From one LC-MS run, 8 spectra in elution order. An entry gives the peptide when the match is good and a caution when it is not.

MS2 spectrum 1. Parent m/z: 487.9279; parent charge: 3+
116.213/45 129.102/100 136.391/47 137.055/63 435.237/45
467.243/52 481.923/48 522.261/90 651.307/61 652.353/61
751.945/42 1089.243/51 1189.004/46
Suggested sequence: GTLKEPGKESPYR
Reliability: fairly high
Precursor error: -0.3 ppm; Stretches of unproven order: G1-T2, L3-E5, P6-K8, P11-R13
Annotation: 435.237 -> y3, 467.243 -> y8(2+), 481.923 -> precursor-H2O(3+), 522.261 -> y4, 651.307 -> y5, 652.353 -> y11(2+)

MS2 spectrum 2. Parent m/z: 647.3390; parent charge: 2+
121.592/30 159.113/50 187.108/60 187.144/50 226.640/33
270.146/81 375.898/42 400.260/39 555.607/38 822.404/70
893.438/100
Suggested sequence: SVTIASTM(ox)SPGVK
Reliability: fairly high
Precursor error: -0.9 ppm; Stretches of unproven order: S1-V2, T3-I4, S6-S9, P10-K13
Annotation: 159.113 -> a2, 187.108 -> b2, 270.146 -> b3-H2O, 400.260 -> y4, 822.404 -> y8, 893.438 -> y9

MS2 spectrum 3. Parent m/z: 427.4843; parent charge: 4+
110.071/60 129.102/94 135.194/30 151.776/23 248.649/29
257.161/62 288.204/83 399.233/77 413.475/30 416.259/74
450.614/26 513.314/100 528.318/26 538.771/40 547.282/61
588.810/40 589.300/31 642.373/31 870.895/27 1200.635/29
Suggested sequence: KIGQTVVHDDTPQIR
Reliability: fairly high
Precursor error: -1.8 ppm; Stretches of unproven order: K1-T5, V6-D10, I14-R15
Annotation: 110.071 -> imm H, 248.649 -> y4-NH3(2+), 257.161 -> y4(2+), 288.204 -> y2, 399.233 -> y3-NH3, 416.259 -> y3, 513.314 -> y4, 528.318 -> b5, 538.771 -> b10-NH3(2+), 547.282 -> b10(2+), 588.810 -> b11-H2O(2+), 589.300 -> b11-NH3(2+)

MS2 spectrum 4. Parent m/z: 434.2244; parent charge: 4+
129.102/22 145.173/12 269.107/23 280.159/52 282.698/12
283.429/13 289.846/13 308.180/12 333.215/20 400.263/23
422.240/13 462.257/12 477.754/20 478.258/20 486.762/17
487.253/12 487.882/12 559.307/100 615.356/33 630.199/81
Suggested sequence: NGEKYGIEEVTNPKR
Reliability: fairly high
Precursor error: -3.4 ppm; Stretches of unproven order: N1-I7, E9-V10, T11-N12, P13-R15
Annotation: 308.180 -> y5(2+), 400.263 -> y3, 422.240 -> y7(2+), 477.754 -> y8-H2O(2+), 478.258 -> y8-H2O(2+) iso1, 486.762 -> y8(2+), 615.356 -> y5
Probable second peptide in the scan: MHDMDIPESVK, 3+, precursor 434.53. Ions: 269.107 -> b2, 333.215 -> y3, 462.257 -> y4, 559.307 -> y5, 630.199 -> b5

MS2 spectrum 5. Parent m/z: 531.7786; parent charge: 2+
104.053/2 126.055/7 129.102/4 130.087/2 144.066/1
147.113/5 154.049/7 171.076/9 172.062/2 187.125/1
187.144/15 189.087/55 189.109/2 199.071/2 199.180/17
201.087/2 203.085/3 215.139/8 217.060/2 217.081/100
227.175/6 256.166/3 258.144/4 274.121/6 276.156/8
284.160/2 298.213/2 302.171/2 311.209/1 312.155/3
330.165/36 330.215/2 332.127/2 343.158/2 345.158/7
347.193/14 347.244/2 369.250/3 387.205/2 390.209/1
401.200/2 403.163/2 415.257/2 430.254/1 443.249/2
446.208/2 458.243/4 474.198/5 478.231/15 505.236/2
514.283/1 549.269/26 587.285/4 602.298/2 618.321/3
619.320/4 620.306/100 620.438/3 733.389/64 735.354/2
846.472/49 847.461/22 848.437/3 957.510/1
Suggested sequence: SELIAAMAEK
Reliability: high
Precursor error: -0.0 ppm; Stretches of unproven order: S1-E2
Annotation: 104.053 -> imm M, 129.102 -> y1-H2O, 130.087 -> y1-NH3, 147.113 -> y1, 189.087 -> a2, 199.071 -> b2-H2O, 199.180 -> LI-CO internal, 201.087 -> AE internal, 203.085 -> AM internal, 217.081 -> b2, 227.175 -> LI internal, 256.166 -> IAA internal, 258.144 -> y2-H2O, 274.121 -> AAM internal, 276.156 -> y2, 298.213 -> LIA internal, 302.171 -> a3, 312.155 -> b3-H2O, 330.165 -> b3, 332.127 -> MAE internal, 345.158 -> AAMA internal, 347.193 -> y3, 369.250 -> LIAA internal, 387.205 -> IAAM internal, 403.163 -> AMAE internal, 415.257 -> a4, 443.249 -> b4, 478.231 -> y4, 514.283 -> b5, 549.269 -> y5, 602.298 -> y6-H2O, 620.306 -> y6, 733.389 -> y7, 846.472 -> y8, 957.510 -> y9-H2O

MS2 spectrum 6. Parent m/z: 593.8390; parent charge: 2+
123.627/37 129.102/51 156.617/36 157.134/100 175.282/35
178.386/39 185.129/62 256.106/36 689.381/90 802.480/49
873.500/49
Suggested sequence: ALEALSAELAAK
Reliability: fairly high
Precursor error: +2.5 ppm; Stretches of unproven order: A1-L2, S6-K12
Annotation: 129.102 -> y1-H2O, 157.134 -> a2, 185.129 -> b2, 689.381 -> y7, 802.480 -> y8, 873.500 -> y9

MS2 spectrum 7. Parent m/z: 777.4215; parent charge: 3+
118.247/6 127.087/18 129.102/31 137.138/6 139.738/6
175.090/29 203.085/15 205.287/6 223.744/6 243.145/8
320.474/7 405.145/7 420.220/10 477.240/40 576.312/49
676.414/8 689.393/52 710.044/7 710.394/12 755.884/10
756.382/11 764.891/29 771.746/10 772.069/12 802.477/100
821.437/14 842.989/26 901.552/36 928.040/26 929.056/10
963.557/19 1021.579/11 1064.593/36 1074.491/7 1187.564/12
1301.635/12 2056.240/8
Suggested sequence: AMSDAGLGKNELNKVILVGGSTR
Reliability: high
Precursor error: +0.1 ppm; Stretches of unproven order: A1-M2, S3-D4, G6-L7, G8-E11, G20-R23
Annotation: 175.090 -> a2, 203.085 -> b2, 243.145 -> KN internal, 405.145 -> b4, 420.220 -> y4, 477.240 -> y5, 576.312 -> y6, 689.393 -> y7, 755.884 -> b15-H2O(2+), 756.382 -> b15-NH3(2+), 764.891 -> b15(2+), 771.746 -> precursor-NH3(3+), 802.477 -> y8, 821.437 -> b16(2+), 842.989 -> y16(2+), 901.552 -> y9, 928.040 -> y18(2+), 963.557 -> y19(2+), 1064.593 -> y21(2+), 1074.491 -> b11, 1187.564 -> b12, 1301.635 -> b13

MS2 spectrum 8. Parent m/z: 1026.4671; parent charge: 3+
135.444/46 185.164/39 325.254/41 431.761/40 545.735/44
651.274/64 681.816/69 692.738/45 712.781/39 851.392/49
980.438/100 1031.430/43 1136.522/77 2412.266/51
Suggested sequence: LVMNLGYSHPVEMEDPEGVETVCDGQTK
Reliability: low
Annotation: 185.164 -> a2, 651.274 -> y6, 681.816 -> y13(2+), 851.392 -> y8, 980.438 -> y9, 1136.522 -> y11

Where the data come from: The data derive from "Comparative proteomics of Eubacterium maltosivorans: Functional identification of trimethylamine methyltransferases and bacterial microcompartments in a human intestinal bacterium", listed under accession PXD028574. Derived from Eubacterium maltosivorans. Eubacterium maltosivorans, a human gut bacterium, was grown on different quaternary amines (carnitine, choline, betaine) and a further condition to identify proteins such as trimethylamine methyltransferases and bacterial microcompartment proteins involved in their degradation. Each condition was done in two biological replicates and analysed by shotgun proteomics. Conditions of this sample: material: cells; medium: basal medium with 2.5 g/L peptone and 2.5 g/L yeast extract; time: late exponential phase. The peptides come from proteins digested with trypsin. Measured on Orbitrap Exploris 480 (HCD).